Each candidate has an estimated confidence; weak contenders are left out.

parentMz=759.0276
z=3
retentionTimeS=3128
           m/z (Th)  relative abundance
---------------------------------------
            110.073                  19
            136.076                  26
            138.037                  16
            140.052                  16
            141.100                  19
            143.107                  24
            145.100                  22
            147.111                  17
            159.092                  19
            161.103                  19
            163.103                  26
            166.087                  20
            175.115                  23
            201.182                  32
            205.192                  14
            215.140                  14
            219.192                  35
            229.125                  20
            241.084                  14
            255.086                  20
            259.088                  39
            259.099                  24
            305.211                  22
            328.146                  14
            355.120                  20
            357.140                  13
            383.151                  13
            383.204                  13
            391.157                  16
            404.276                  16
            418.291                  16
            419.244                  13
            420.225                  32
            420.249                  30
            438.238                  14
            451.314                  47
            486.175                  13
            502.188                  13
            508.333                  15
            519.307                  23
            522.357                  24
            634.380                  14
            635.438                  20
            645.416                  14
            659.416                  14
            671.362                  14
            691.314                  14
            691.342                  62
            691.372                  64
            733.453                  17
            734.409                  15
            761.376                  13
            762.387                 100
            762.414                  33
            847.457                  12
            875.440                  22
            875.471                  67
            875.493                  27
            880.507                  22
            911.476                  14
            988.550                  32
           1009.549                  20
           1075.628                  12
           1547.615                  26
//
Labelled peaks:
166.087	y1
305.211	tag ion
519.307	b2
691.342	b4
762.387	b5
875.471	b6
988.550	b7
Sequences that fit:
- [+304.2054]-DVGDALLNSTAEEEN[+0.9840]FVF (0.35)
- [+304.2054]-DVGDALLNSTAEEENFVF at M+1 (0.25)
- [+304.2054]-DVGDALLN[+0.9840]STAEEENFVF (0.20)

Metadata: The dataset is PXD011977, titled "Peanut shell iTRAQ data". Origin (species): Arachis hypogaea. Sample conditions: run type: fraction series; material: shell; extract: high-pH reversed-phase peptide fraction; itraq channels: mixed treatment conditions. Proteolysis was carried out with trypsin. Instrument of acquisition: TripleTOF 5600.